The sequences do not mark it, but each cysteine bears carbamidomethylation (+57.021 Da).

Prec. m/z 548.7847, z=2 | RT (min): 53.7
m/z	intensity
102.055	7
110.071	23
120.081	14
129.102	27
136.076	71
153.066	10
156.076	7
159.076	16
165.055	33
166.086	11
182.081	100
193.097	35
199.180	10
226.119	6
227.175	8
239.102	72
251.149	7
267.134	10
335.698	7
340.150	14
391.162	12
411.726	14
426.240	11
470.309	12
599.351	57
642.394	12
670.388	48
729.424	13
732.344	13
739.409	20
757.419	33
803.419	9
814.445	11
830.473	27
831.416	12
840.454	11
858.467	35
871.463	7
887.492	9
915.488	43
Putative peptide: RLSLEASTGY
Reliability: very strong, 99%
Modified residues: none
Molecular formula: C47H77N13O17
Error: -1.1 ppm
Taxon: Homo sapiens
Measured neutral mass: 1095.555 Da
Interpreted peaks:
- 102.055: Imm-E
- 136.076: Imm-Y
- 159.076: int(AS)
- 182.081: y1+
- 239.102: y2+
- 335.698: b6++
- 340.150: y3+
- 470.309: b4+
- 599.351: b5+
- 642.394: a6+
- 670.388: b6+
- 729.424: a7+
- 739.409: b7-H2O+
- 757.419: b7+
- 830.473: a8+
- 840.454: b8-H2O+
- 858.467: b8+
- 887.492: a9+
- 915.488: b9+

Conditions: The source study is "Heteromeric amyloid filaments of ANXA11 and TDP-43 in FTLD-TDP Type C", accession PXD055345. In terms of species, the sample is from Homo sapiens. Recorded for this sample: material: prefrontal cortex, sarkosyl-insoluble filament extract; clinical group: FTLD-TDP type C; extract: sarkosyl-insoluble, chymotrypsin digest; fraction: 3. The enzyme used for digestion was chymotrypsin. Fragmentation: HCD; instrument: Q Exactive Plus.